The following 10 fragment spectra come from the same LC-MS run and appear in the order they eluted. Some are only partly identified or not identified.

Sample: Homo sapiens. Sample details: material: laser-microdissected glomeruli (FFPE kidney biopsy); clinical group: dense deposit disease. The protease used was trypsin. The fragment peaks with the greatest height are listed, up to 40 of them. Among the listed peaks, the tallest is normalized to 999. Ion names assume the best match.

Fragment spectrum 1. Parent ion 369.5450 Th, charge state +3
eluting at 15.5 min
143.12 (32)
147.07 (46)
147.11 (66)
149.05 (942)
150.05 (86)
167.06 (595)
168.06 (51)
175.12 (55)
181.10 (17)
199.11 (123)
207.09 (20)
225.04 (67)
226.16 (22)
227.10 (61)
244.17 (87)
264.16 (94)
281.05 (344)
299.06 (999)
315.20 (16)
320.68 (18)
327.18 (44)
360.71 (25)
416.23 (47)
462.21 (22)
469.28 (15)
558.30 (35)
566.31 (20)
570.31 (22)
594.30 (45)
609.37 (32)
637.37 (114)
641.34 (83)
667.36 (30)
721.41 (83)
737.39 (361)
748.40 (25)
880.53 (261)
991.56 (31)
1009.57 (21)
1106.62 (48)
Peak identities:
880.53 → y_9
199.11 → a_2
244.17 → y_2
147.11 → y_1
227.10 → b_2
1106.62 → precursor
991.56 → y_10-H2O
226.16 → y_2-H2O
1009.57 → y_10
315.20 → y_3
Peptide call: PEPAK(me)SAPAPK
Confidence in the match: unlikely
Could also be: none
Observed mass: 1105.613 Da

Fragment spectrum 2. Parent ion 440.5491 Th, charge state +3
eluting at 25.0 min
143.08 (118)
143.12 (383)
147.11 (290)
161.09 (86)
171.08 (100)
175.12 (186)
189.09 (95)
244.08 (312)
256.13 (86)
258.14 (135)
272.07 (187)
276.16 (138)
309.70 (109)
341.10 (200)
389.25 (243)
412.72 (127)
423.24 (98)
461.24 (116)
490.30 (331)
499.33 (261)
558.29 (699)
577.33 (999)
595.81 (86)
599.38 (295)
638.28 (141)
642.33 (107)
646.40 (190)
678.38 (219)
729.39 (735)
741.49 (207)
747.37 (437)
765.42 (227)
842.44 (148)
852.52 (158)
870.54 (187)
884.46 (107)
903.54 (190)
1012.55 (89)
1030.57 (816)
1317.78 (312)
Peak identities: no assignments
Peptide call: not identified
Observed mass: 1318.625 Da

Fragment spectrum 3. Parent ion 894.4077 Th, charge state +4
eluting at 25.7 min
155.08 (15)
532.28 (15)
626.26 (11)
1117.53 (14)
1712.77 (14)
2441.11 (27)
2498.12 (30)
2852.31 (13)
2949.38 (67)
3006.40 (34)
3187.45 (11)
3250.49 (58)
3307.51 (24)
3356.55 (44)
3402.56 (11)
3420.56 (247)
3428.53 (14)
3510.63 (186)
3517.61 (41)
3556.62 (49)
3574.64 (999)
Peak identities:
3574.64 → precursor
3420.56 → y_37
2949.38 → y_32
3250.49 → y_35
3517.61 → y_38
3006.40 → y_33
2498.12 → y_27
2441.11 → y_26
3307.51 → y_36
532.28 → y_6
155.08 → b_2
3428.53 → b_38
1117.53 → y_12
2852.31 → y_31
626.26 → b_7
3402.56 → y_37-H2O
3187.45 → b_35
Peptide call: GPP(ox)GP(ox)MGPP(ox)GLAGPP(ox)GESGREGAP(ox)GAEGSP(ox)GRDGSP(ox)GAK
Confidence in the match: unlikely
Could also be: GPP(ox)GPM(ox)GPP(ox)GLAGPP(ox)GESGREGAP(ox)GAEGSP(ox)GRDGSP(ox)GAK (unlikely)
The doubt is over which residue is modified.
Observed mass: 3573.602 Da

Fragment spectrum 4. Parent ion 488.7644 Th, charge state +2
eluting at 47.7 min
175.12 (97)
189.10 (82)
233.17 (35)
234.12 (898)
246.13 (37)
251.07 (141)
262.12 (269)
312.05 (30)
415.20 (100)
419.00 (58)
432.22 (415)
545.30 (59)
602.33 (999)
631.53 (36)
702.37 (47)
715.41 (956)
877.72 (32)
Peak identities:
715.41 → y_7
234.12 → a_2
432.22 → b_4
262.12 → b_2
415.20 → y_4-NH3
175.12 → y_1
545.30 → b_5
Peptide call: (cam)-FGAVLDAAR
Confidence in the match: possible
Could also be: none
Observed mass: 975.514 Da

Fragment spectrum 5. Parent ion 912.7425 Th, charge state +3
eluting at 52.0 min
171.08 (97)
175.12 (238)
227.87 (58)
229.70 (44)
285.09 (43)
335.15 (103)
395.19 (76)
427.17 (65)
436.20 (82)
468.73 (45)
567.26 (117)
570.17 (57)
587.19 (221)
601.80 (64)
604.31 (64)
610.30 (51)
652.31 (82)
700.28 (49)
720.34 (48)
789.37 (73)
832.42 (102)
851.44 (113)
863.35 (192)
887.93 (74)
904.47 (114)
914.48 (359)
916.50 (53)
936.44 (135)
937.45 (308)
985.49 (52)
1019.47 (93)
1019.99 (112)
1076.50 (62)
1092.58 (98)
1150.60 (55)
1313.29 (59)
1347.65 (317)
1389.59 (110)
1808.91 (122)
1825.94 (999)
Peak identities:
1347.65 → b_12
937.45 → b_18(2+)
175.12 → y_1
587.19 → y_4
863.35 → y_6
936.44 → b_8
1389.59 → y_12
335.15 → y_2
436.20 → y_3
652.31 → b_6
395.19 → b_7(2+)
887.93 → b_17(2+)
789.37 → b_7
601.80 → b_11-NH3(2+)
570.17 → y_4-NH3
610.30 → b_11(2+)
700.28 → y_5
468.73 → b_8(2+)
Peptide call: HQGSELHFPSVQPSDAGVYIC(triox)TC(cam)R
Confidence in the match: possible
Could also be: none
Observed mass: 2735.206 Da

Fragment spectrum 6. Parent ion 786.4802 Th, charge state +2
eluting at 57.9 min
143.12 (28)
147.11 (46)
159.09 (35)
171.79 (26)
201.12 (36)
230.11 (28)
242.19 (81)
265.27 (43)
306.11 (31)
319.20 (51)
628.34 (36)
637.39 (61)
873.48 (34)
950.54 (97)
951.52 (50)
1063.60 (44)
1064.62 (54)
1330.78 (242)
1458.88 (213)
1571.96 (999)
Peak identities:
1571.96 → precursor
1330.78 → y_12
1458.88 → y_13
950.54 → y_8
242.19 → b_2
637.39 → y_11(2+)
319.20 → y_3
147.11 → y_1
1063.60 → y_9
201.12 → y_2-NH3
Peptide call: LKGPLLNK(fo)FLTTAK
Confidence in the match: likely
Could also be: none
Observed mass: 1570.946 Da

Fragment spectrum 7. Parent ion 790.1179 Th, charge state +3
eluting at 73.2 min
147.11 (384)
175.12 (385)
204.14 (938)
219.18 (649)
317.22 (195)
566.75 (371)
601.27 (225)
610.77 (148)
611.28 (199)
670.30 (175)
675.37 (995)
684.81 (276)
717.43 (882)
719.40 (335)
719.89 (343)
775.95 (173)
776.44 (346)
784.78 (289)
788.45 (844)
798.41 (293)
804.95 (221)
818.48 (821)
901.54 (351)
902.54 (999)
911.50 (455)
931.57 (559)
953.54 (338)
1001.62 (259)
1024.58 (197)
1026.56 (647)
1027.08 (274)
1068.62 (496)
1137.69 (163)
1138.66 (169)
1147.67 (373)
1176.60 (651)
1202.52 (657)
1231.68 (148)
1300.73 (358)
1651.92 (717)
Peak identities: no assignments
Peptide call: none found
Observed mass: 2367.332 Da

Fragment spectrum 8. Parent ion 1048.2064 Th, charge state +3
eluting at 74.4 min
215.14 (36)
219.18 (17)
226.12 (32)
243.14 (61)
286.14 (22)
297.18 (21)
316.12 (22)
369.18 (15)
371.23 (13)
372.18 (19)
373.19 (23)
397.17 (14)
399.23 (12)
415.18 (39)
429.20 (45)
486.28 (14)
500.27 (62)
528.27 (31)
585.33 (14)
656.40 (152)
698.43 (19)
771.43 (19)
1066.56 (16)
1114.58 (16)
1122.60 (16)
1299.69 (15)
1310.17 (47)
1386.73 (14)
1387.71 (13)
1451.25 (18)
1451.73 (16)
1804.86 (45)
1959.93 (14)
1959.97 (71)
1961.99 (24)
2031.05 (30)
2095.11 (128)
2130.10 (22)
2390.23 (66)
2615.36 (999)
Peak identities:
2615.36 → y_24
656.40 → y_6
2390.23 → y_22
500.27 → a_5
243.14 → b_2
429.20 → b_4
1804.86 → y_17
415.18 → internal-EEGV
215.14 → a_2
226.12 → internal-PQ
528.27 → b_5
2031.05 → y_19
373.19 → internal-PQF
2130.10 → y_20
286.14 → internal-EGV
316.12 → internal-EEG
771.43 → y_7
372.18 → b_3
698.43 → internal-PQFLVL
1114.58 → y_10
1299.69 → y_24-NH3(2+)
486.28 → internal-PQFL
371.23 → y_3-H2O
Peptide call: IEEGVPQFLVLISSGK(me)SDDEVDDPAVELK
Confidence in the match: unlikely
Could also be: none
Observed mass: 3141.597 Da

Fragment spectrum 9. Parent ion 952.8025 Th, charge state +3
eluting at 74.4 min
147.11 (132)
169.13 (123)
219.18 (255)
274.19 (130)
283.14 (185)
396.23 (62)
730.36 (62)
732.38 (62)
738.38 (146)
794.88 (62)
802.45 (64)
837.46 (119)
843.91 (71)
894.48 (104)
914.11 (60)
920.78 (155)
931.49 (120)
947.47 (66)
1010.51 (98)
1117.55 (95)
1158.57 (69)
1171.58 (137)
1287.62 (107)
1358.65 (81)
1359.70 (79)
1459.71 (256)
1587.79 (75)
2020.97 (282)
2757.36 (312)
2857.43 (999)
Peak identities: no assignments
Peptide call: unknown
Observed mass: 2855.386 Da

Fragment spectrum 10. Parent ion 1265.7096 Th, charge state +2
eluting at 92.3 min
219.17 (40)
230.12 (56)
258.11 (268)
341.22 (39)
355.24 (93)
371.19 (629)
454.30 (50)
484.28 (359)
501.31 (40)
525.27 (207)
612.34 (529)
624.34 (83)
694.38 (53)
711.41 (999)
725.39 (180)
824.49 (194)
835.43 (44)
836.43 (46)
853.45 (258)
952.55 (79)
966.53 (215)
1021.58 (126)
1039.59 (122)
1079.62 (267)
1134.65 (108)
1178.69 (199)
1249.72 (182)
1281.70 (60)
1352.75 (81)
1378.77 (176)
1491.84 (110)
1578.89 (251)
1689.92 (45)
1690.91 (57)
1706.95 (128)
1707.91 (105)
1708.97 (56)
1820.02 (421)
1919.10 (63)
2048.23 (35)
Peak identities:
711.41 → b_6
371.19 → b_3
612.34 → b_5
1820.02 → y_16
484.28 → b_4
258.11 → b_2
1079.62 → y_9
853.45 → y_7
1578.89 → y_14
966.53 → y_8
525.27 → y_4
1178.69 → y_10
824.49 → b_7
1249.72 → y_11
725.39 → y_6
1378.77 → y_12
1706.95 → y_15
1021.58 → b_9-H2O
1039.59 → b_9
1491.84 → y_13
1134.65 → b_10-H2O
355.24 → internal-LLQ
624.34 → y_5
1352.75 → b_12
952.55 → b_8
1919.10 → y_17
1281.70 → b_11
230.12 → a_2
694.38 → b_6-NH3
454.30 → internal-LLQV
836.43 → y_7-H2O 13C
1689.92 → y_15-NH3
835.43 → y_7-H2O
341.22 → internal-LQV
Peptide call: (cam)-AELLQVLQSLEAVLIQTVYNTK
Confidence in the match: likely
Could also be: none
Observed mass: 2529.405 Da